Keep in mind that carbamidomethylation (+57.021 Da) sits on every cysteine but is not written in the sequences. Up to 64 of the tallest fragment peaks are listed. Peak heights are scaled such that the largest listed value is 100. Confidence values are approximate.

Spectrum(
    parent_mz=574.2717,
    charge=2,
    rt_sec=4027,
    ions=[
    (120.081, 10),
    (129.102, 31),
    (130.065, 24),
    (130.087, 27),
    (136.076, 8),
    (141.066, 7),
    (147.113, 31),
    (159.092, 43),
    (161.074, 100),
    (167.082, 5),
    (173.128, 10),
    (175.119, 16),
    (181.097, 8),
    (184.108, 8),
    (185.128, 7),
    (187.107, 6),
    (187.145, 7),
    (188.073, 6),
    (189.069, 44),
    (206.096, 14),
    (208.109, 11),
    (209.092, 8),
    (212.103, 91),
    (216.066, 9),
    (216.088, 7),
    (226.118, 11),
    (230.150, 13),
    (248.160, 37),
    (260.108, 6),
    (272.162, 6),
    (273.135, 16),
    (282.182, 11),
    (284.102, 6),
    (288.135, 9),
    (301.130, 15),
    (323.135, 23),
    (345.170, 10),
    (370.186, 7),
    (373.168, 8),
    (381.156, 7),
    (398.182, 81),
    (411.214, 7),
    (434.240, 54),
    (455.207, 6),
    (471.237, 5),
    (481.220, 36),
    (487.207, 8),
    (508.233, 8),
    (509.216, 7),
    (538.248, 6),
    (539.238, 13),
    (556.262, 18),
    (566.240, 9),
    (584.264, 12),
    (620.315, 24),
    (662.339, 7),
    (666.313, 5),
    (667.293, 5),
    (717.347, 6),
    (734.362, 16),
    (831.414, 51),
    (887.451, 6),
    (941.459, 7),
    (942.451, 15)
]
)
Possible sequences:
1) GMQPNWWTK (0.99)
Modified residues: none | Calculated mass: 1146.5280 Da | Intensity explained: 68% | Protein match: Fumarate reductase subunit C (frdC, B4EWY5) | Position in protein: 11-19 | Protein's organism: Proteus mirabilis | Observed mass: 1146.529 Da | Stretches of unproven order: G1-M2
Peak assignments: 147.113 y(1), 248.160 y(2), 434.240 y(3), 620.315 y(4), 734.362 y(5), 831.414 y(6), 189.069 b(2), 129.102 y(1)-18, 130.087 y(1)-17, 230.150 y(2)-18, 941.459 y(7)-18, 942.451 y(7)-17, 471.237 y(7)-18(2+), 161.074 a(2), 184.108 internal PN-28, 212.103 internal PN, 226.118 internal QP, 260.108 internal MQ, 273.135 internal NW-28, 288.135 internal WT, 301.130 internal NW, 345.170 internal WW-28, 373.168 internal WW, 398.182 internal PNW, 487.207 internal NWW, 584.264 internal PNWW, 159.092 imm. W

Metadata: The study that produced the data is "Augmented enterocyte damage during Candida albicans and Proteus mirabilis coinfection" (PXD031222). Species listed for the study: Candida albicans and Proteus mirabilis HI4320. Recorded for this sample: strain: HI4320; medium: KBM cell culture medium; treatment: none (unconditioned medium); time: 5 h. enzyme=trypsin. Run on Q Exactive HF.